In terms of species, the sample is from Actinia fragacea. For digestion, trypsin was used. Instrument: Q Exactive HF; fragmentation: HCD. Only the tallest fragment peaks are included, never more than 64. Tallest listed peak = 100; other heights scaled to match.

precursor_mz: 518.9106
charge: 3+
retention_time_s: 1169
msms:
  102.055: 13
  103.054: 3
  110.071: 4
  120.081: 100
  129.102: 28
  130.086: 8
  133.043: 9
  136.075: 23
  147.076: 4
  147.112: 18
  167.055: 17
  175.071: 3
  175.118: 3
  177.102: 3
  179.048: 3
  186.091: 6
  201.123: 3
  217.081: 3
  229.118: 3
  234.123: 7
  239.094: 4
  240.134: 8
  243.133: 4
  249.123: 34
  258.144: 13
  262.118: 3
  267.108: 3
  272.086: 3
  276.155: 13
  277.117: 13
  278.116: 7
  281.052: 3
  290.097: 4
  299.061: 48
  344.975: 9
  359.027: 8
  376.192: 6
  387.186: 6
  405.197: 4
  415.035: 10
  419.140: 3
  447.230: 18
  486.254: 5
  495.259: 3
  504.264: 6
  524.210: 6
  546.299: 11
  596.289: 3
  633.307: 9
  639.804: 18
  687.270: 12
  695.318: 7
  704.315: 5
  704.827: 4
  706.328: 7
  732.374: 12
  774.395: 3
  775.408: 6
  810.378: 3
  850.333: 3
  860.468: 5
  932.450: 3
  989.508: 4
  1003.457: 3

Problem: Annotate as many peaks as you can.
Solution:
y1 +K: 147.112
y2 +E: 276.155
y3 +E: 405.197
y4 +V: 504.264
y5 +E: 633.307
y6 +V: 732.374
y7 +K: 860.468
y8 +E: 989.508
y8++: 495.259
y10++ +SD: 596.289
y11++ +S: 639.804
b2 +FE: 277.117
y1-H2O: 129.102
y1-NH3: 130.086
y2-H2O: 258.144
y3-H2O: 387.186
y4-H2O: 486.254
y12-H2O++: 695.318
a2: 249.123
int. SS-CO: 147.076
int. SS: 175.071
int. VE-CO: 201.123
int. ES: 217.081
int. VE: 229.118
int. SSD-H2O: 272.086
int. SSD: 290.097
int. ESSD: 419.140
immonium E: 102.055
immonium F: 120.081

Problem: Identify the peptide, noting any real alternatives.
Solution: FESSDEKVEVEEK
How sure: 99%

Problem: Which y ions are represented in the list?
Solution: y1, y2, y3, y4, y5, y6, y7, y8, y10 and y11.

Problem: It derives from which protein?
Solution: Titin-like (LOC116304391, A0A6P8ISM0, Actinia tenebrosa), residues 278 to 290.

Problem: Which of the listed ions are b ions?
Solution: b2.

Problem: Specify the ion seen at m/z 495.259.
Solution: Ion y8++ is the peak at m/z 495.259: the last 8 residues (EKVEVEEK), charge 2+.